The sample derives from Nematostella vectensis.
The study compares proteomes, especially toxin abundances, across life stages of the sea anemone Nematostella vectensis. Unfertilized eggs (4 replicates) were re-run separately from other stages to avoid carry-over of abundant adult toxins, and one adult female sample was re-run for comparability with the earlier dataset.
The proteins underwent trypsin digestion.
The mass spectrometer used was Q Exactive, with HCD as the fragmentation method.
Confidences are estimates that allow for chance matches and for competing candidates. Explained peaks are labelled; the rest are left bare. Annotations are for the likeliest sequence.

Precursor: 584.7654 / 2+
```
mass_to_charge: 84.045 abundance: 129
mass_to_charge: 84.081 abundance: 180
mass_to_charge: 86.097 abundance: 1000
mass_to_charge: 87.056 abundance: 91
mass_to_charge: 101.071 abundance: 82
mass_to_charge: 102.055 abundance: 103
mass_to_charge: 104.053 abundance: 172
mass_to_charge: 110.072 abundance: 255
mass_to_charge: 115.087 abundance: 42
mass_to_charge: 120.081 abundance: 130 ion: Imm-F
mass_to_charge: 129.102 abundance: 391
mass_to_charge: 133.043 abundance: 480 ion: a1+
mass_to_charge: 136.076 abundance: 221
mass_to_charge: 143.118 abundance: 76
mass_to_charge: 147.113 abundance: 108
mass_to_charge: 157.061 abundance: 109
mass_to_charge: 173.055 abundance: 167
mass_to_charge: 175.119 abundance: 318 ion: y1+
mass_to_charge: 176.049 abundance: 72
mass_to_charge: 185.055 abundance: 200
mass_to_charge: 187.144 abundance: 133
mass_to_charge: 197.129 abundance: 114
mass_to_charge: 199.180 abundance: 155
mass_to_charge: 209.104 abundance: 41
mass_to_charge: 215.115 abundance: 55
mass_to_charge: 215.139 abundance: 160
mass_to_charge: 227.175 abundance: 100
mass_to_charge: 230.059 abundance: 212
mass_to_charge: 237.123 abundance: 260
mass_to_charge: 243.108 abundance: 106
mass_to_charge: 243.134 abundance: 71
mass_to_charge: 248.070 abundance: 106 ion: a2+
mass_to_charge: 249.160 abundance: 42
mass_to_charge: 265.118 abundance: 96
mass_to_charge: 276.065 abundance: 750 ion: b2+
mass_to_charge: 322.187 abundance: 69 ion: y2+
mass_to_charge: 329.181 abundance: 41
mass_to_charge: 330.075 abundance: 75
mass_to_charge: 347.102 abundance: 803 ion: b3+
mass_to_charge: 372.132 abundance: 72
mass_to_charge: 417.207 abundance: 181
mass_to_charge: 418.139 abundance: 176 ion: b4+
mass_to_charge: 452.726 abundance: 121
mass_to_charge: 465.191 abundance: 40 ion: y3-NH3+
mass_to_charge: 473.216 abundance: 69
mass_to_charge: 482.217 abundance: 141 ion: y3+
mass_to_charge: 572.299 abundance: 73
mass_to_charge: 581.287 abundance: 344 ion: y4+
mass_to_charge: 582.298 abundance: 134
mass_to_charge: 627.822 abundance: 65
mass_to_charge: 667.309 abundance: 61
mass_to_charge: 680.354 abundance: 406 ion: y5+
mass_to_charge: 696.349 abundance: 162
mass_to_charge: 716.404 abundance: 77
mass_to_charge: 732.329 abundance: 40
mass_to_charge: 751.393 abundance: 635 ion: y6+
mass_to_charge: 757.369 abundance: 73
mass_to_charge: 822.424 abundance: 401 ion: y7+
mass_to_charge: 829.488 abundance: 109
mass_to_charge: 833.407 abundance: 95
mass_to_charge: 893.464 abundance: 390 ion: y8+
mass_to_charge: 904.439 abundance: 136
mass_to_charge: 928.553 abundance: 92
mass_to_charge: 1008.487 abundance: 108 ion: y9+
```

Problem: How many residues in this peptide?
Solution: Number of residues: 10.

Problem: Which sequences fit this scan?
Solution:
- C(+57.02)DAAAVVC(+57.02)FR, 0.99